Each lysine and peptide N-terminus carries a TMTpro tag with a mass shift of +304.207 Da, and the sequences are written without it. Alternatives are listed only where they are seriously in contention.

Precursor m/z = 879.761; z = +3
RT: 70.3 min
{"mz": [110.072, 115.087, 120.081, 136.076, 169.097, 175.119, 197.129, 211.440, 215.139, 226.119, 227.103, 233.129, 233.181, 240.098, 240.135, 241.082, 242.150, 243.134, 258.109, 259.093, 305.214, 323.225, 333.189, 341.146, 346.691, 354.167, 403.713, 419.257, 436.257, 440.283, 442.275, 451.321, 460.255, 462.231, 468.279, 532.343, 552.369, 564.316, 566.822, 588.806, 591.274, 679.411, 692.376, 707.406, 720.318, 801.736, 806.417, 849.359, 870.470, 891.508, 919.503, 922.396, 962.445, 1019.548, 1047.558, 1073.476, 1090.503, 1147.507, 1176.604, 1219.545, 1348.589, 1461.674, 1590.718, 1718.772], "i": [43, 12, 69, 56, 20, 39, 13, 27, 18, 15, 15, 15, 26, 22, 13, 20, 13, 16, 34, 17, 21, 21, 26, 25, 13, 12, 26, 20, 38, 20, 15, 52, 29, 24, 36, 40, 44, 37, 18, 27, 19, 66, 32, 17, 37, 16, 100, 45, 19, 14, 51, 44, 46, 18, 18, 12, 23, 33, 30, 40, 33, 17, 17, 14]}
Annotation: 175.119 y1 +R, 333.189 y3 +SA, 462.231 y4 +E, 591.274 y5 +E, 720.318 y6 +E, 849.359 y7 +E, 962.445 y8 +L, 1090.503 y9 +Q, 1219.545 y10 +E, 1348.589 y11 +E, 1461.674 y12 +L, 1590.718 y13 +E, 1718.772 y14 +Q, 436.257 b1 +M, 564.316 b2 +Q, 692.376 b3 +Q, 806.417 b4 +N, 919.503 b5 +I, 1047.558 b6 +Q, 1176.604 b7 +E, 1073.476 y9-NH3, 891.508 a5, 305.214 whole tag
Possible identities:
* MQQNIQELEEQLEEEESAR - 99%
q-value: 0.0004
Protein match: Myosin-9 (Myh9, Q8VDD5)
Protein positions: 941-959
Taxon: Mus musculus
Neutral mass: 2636.261 Da
Residues whose order the peaks leave open: S17-A18

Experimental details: The sample under study is from Mus musculus. The digestion used trypsin. Fragmentation was carried out by HCD, with Q Exactive HF-X as the instrument.